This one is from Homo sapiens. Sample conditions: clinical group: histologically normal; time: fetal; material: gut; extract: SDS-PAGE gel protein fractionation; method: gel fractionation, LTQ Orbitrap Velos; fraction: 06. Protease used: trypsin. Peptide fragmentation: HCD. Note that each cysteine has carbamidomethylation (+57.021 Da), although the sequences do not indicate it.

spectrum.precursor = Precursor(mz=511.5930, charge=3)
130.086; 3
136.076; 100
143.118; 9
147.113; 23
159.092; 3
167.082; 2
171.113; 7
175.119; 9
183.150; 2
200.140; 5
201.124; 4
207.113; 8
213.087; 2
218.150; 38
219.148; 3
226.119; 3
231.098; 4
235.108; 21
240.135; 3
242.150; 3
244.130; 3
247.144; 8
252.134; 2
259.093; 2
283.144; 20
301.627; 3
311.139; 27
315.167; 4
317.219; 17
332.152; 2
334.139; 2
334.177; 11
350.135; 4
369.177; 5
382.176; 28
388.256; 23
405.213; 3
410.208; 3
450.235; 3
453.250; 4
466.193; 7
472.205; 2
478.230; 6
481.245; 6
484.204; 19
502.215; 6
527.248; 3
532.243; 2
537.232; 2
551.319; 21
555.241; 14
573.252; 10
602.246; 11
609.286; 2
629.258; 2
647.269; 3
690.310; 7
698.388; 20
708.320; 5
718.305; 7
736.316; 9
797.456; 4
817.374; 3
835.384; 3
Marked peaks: 147.113 y1, 218.150 y2, 317.219 y3, 388.256 y4, 551.319 y5, 698.388 y6, 797.456 y7, 259.093 b2, 502.215 b4, 573.252 b5, 736.316 b6, 835.384 b7, 130.086 y1-NH3, 200.140 y2-H2O, 201.124 y2-NH3, 369.177 b3-H2O, 484.204 b4-H2O, 555.241 b5-H2O, 718.305 b6-H2O, 817.374 b7-H2O, 231.098 a2, 708.320 a6, 143.118 AV-CO internal, 171.113 AV internal, 207.113 AY-CO internal, 219.148 VF-CO internal, 235.108 AY internal, 242.150 AVA internal, 244.130 KD internal, 247.144 VF internal, 283.144 FY-CO internal, 311.139 FY internal, 315.167 KDA internal, 334.177 AYV internal, 350.135 DAY internal, 382.176 FYA internal, 405.213 YAVA internal, 410.208 YVF internal, 478.230 KDAY internal, 481.245 AYVF internal, 136.076 Y immonium
Peptide matches:
1. EEKDAYVFYAVAK (confident)
Modified residues: none
Elemental formula: C72H105N15O22
Calculated monoisotopic mass: 1531.7559 Da
Precursor mass error: +0.9 ppm
Share of listed intensity explained: 87%
Protein match: Cadherin-17 (CDH17, Q12864)
Position in protein: 301-313
Taxon: Homo sapiens